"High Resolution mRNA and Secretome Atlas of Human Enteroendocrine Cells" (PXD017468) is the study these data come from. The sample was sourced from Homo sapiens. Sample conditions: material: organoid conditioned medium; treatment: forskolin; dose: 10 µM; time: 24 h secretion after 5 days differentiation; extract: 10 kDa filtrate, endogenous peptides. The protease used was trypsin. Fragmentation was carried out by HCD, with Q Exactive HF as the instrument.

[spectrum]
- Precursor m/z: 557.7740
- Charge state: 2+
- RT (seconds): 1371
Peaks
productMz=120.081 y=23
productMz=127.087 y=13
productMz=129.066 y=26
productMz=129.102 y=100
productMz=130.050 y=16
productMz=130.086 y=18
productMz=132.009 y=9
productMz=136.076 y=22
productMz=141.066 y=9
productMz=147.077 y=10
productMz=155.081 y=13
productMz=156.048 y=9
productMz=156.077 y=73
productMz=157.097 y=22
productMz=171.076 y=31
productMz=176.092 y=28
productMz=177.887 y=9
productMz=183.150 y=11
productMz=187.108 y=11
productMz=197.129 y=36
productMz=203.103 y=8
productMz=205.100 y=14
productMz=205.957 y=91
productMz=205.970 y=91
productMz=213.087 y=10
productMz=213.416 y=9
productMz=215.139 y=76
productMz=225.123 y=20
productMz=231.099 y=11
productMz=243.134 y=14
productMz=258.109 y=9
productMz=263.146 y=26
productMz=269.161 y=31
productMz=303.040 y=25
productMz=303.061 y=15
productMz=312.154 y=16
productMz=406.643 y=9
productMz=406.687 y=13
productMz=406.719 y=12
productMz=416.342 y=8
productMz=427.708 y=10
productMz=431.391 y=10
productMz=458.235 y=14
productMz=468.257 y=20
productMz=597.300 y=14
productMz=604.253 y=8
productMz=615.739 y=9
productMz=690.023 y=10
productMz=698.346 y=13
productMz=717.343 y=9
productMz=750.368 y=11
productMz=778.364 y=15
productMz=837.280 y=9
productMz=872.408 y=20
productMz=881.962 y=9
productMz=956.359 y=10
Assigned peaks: 156.077 is y1 +H, 269.161 is y2 +L, 468.257 is y4 +AQ, 597.300 is y5 +E, 698.346 is y6 +T, 872.408 is y8 +SS, 243.134 is b2 +EL, 427.708 is y8-18^2, 225.123 is b2-18, 312.154 is b3-18, 215.139 is a2
Rank 1: ELSSTEAQLH
Match probability: 0.99
Alternatives: none
Modified residues: none; Formula: C46H75N13O19; Share of listed intensity explained: 26%; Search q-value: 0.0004; Taxon: Homo sapiens; Neutral mass: 1113.533 Da; Termini: one end was not made by the enzyme; Residues whose order the peaks leave open: E1-L2, A7-Q8